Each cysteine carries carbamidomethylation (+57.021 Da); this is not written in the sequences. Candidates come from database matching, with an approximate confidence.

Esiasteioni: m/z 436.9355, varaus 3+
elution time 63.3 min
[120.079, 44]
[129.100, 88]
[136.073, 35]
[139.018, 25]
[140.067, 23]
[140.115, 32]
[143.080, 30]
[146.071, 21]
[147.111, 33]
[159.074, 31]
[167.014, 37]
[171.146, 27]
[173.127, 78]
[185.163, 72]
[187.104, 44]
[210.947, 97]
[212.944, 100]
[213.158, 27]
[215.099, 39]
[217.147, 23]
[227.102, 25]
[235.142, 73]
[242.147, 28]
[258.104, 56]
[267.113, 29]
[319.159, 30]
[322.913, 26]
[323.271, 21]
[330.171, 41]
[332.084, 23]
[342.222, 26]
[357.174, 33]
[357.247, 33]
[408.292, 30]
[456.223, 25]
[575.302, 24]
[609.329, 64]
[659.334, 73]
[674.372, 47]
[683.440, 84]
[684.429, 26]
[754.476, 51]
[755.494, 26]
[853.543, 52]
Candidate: VDAAVVAPTKPLK (confident, 99%)
Modifications: none | Elemental formula: C60H105N15O17 | Bond coverage: 7 of 12 | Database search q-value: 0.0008 | Measured neutral mass: 1307.785 Da
Matched peaks: y1-H2O (129.100), y1 (147.111), a2 (187.104), b2 (215.099), y6++ (342.222), b4 (357.174), y3 (357.247), y6 (683.440), y7 (754.476), y8 (853.543)

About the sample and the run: RNA-centric pull-down of plant proteins with RNA fragment baits; proteomic LC-MS/MS on an Orbitrap Exploris 480. Sample conditions: organism: Nicotiana benthamiana. Digestion was done with trypsin. Spectra from Orbitrap Exploris 480, fragmentation method HCD.